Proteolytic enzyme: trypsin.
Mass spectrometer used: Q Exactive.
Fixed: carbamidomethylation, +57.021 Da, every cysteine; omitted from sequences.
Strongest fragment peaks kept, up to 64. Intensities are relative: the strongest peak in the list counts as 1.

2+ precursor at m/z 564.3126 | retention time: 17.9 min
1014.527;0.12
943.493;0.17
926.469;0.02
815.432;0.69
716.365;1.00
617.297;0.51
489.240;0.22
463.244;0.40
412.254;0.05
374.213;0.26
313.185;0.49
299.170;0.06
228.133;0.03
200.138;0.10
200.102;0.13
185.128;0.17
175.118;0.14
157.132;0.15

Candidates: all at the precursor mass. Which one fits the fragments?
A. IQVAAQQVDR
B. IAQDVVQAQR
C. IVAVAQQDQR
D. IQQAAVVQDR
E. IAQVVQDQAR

Choice E, IAQVVQDQAR. b and y ions with a match: 4 for A, 7 for B, 2 for C, 2 for D and 11 for E.

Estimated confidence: almost certain
Assigned peaks: 157.132: a2; 175.118: y1; 185.128: b2; 200.102: AQ internal; 200.138: QV-CO internal; 228.133: QV internal; 299.170: AQV internal; 313.185: b3; 374.213: y3; 412.254: b4; 463.244: y8-H2O^2; 489.240: y4; 617.297: y5; 716.365: y6; 815.432: y7; 926.469: y8-NH3; 943.493: y8; 1014.527: y9